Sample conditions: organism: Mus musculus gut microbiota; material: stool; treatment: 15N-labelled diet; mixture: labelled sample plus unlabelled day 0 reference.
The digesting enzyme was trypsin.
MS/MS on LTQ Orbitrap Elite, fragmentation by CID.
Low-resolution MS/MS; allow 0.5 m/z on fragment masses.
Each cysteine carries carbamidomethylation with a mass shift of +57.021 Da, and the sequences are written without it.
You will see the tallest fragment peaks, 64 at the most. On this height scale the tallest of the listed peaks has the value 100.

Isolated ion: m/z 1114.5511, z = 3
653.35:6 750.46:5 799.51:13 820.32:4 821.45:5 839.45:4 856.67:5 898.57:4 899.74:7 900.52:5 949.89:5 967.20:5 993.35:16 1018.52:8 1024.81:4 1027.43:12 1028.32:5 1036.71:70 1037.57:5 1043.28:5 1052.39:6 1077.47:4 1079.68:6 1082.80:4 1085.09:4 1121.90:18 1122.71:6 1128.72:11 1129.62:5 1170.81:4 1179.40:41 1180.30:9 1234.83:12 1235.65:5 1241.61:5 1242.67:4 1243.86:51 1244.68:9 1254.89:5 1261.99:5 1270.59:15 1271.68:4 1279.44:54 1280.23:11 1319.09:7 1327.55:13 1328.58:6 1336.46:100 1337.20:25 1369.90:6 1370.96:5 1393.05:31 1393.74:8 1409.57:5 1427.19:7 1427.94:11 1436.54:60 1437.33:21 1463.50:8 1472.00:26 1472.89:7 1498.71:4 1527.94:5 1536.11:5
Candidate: GLTQASLNAQDGISAVQTAEGALTEVHDM[Oxidation]LQ[Deamidated]R - 0.50; else GLTQASLNAQ[Deamidated]DGISAVQTAEGALTEVHDM[Oxidation]LQR - 0.15; else GLTQASLNAQDGISAVQ[Deamidated]TAEGALTEVHDM[Oxidation]LQR - 0.10
Peaks accounted for (best match):
653.35  b7-18
839.45  b9-17
993.35  y18^2
1027.43  y8-17
1028.32  y8-17 iso1
1036.71  y19^2
1121.90  y21^2
1179.40  y22^2
1234.83  y23-18^2
1243.86  y23^2
1270.59  y24-17^2 or y24-18^2
1279.44  y24^2
1336.46  y25^2
1393.05  y26^2
1427.94  b15 or y27-17^2
1436.54  y27^2
1463.50  b29^2
1472.00  y28^2